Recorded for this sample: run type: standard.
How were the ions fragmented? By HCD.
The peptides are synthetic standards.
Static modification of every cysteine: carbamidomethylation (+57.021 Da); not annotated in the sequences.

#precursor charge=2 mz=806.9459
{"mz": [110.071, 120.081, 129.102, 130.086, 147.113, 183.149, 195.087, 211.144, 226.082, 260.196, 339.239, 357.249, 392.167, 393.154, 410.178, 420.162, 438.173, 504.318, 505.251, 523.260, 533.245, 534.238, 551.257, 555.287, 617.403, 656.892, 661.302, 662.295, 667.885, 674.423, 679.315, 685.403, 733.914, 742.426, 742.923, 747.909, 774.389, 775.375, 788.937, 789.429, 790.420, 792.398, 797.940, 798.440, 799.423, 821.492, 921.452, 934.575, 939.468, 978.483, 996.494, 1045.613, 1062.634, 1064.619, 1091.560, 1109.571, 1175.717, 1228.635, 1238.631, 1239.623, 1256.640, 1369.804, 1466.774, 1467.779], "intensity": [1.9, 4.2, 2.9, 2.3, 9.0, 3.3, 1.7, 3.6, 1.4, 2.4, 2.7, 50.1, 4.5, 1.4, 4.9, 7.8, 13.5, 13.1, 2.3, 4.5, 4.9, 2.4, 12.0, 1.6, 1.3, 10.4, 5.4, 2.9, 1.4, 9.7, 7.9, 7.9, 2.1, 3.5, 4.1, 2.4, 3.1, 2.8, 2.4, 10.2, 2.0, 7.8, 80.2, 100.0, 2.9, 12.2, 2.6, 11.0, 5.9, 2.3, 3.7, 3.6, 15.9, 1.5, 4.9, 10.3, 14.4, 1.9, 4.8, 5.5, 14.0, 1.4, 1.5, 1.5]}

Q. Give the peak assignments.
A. y1 +K = 147.11, y2 +L = 260.20, y3 +P = 357.25, y4 +F = 504.32, y5 +L = 617.40, y6 +G = 674.42, y7 +F = 821.49, y8 +L = 934.58, y9 +Q = 1062.63, y10 +L = 1175.72, y11 2+ +H = 656.89, y12 +G = 1369.80, y12 2+ = 685.40, y13 2+ +N = 742.43, b4 = 438.17, b5 +L = 551.26, b6 +Q = 679.32, b7 +L = 792.40, b8 +F = 939.47, b9 +G = 996.49, b10 +L = 1109.57, b10 2+ = 555.29, b11 +F = 1256.64, b13 +PL = 1466.77, y1-H2O = 129.10, y1-NH3 = 130.09, y3-H2O = 339.24, y9-NH3 = 1045.61, y13-NH3 2+ = 733.91, b2-H2O = 226.08, b4-H2O = 420.16, b5-H2O = 533.25, b6-H2O = 661.30, b7-H2O = 774.39, b7-NH3 = 775.38, b8-H2O = 921.45, b9-H2O = 978.48, b10-H2O = 1091.56, b11-H2O = 1238.63, b11-NH3 = 1239.62, a4 = 410.18, a5 = 523.26, prec-H2O 2+ = 797.94, internal-PL-CO = 183.15, internal-GH = 195.09, internal-PL = 211.14, imm H = 110.07, imm F = 120.08, y13 2+ M+1 = 742.92, prec-H2O 2+ M+1 = 798.44, b13 M+1 = 1467.78

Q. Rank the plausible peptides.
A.
  ENGHLQLFGLFPLK | 99%

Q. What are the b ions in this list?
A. b4, b5, b6, b7, b8, b9, b10, b11 and b13.

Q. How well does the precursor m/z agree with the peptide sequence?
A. The expected m/z is 806.9459, making the error 0.0 ppm.